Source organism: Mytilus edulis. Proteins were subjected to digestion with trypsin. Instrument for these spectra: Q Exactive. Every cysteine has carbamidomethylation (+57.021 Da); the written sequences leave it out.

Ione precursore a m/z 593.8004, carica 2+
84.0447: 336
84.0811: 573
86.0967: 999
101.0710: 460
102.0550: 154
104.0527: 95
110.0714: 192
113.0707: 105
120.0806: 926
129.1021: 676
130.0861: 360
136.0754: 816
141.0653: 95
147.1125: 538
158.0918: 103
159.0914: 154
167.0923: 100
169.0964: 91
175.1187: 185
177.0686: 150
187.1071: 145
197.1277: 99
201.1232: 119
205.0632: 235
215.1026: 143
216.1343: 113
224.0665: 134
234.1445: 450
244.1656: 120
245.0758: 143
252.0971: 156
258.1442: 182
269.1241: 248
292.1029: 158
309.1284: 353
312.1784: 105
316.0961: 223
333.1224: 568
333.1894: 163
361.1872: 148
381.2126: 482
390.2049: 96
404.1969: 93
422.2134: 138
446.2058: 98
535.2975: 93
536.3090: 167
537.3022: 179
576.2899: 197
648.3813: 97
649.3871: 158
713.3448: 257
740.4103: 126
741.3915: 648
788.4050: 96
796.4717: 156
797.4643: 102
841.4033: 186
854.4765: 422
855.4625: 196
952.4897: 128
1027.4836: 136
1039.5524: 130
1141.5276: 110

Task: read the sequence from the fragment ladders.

For the precursor at m/z 593.8004 in charge state 2+, the neutral mass is 1185.586 Da.

The y series is read from the C-terminus and starts from water plus a proton (19.018):
y1 147.1125: +128.0947 = K
y2 234.1445: +87.0320 = S
y3 381.2126: +147.0681 = F
y? 537.3022: +156.0896 = a gap, perhaps R, or G + V
y? 741.3915: +204.0893 = a gap, perhaps F + G
y? 854.4765: +113.0850 = L/I
y? 1039.5524: +185.0759 = a gap, perhaps A + N, or G + Q
The last y ion falls 147.04 short of MH+, which corresponds to M(+15.99)

Here is the b series, read from the N-terminus and starting from a proton (1.007):
b2 205.0632: +204.0559 = a gap, perhaps G + M(+15.99)
b3 333.1224: +128.0592 = Q
b4 446.2058: +113.0834 = L/I

Between the cleavages of b 205.0632 and y 1039.5524, by the precursor mass: 57.01 = G

Combined: M[Oxidation]GQL{204.0893}{156.0896}FSK. These steps give only the mass of each gap. Any L could be I.

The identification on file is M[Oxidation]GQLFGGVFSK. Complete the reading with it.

FG weighs 204.090, for the gap of 204.0893.
GV weighs 156.090, for the gap of 156.0896.
Whole peptide: calculated 1185.585 Da, measured 1185.586.

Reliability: high
Assigned peaks: [(147.1125, "y1"), (234.1445, "y2"), (381.2126, "y3"), (537.3022, "y5"), (741.3915, "y7"), (854.4765, "y8"), (1039.5524, "y10"), (205.0632, "b2"), (333.1224, "b3"), (446.2058, "b4"), (129.1021, "y1-H2O"), (130.0861, "y1-NH3"), (216.1343, "y2-H2O"), (141.0653, "b2-CH4SO"), (269.1241, "b3-CH4SO"), (316.0961, "b3-NH3"), (177.0686, "a2"), (361.1872, "internal-FGGV"), (84.0447, "immonium Q-NH3"), (84.0811, "immonium K-NH3"), (86.0967, "immonium L/I"), (101.0710, "immonium Q"), (104.0527, "immonium M"), (120.0806, "immonium F")]
Apparently also in the isolation window: VDEYMNWQHWNTR, charge 3, m/z 593.60; its peaks: y1 175.1187, b2 215.1026, y4 576.2899, y5 713.3448, y6 841.4033, y7 1027.4836, y8 1141.5276